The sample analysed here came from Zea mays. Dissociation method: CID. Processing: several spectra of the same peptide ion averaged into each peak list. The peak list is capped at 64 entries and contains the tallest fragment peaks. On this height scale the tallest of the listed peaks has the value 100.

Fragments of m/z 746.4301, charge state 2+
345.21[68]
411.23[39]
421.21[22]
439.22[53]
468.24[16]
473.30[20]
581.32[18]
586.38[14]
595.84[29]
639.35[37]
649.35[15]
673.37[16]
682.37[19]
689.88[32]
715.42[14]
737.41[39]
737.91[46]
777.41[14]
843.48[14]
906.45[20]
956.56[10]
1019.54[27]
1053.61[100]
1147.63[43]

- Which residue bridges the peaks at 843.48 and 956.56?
  The observed gap, 113.08, agrees with the residue mass of leucine or isoleucine (L/I), 113.08.

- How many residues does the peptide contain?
  The peptide has 13 residues.

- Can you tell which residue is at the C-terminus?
  Lysine, written K.

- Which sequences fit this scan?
  ITSHPLQELKPTK (0.99)

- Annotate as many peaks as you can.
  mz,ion
1053.61,y9
345.21,y3
439.22,b4
737.91,prec-H2O++ isotope
1147.63,b10
737.41,prec-H2O++
411.23,a4
639.35,y11++
689.88,y12++
595.84,y10++
1019.54,b9
421.21,b4-H2O
906.45,b8
473.30,y4
581.32,internal PLQEL
673.37,b12++
468.24,internal PLQE
649.35,b6
777.41,b7
715.42,y6
586.38,y5
843.48,y7
956.56,y8

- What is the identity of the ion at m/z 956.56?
  The peak at m/z 956.56 is assigned to y8, which represents the last 8 residues (LQELKPTK), charge 1+.

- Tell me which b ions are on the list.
  b4, b6, b7, b8, b9, b10 and b12.

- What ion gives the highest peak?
  m/z 1053.61 is y9: the last 9 residues (PLQELKPTK), charge 1+.

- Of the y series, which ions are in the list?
  y3, y4, y5, y6, y7, y8, y9, y10, y11 and y12.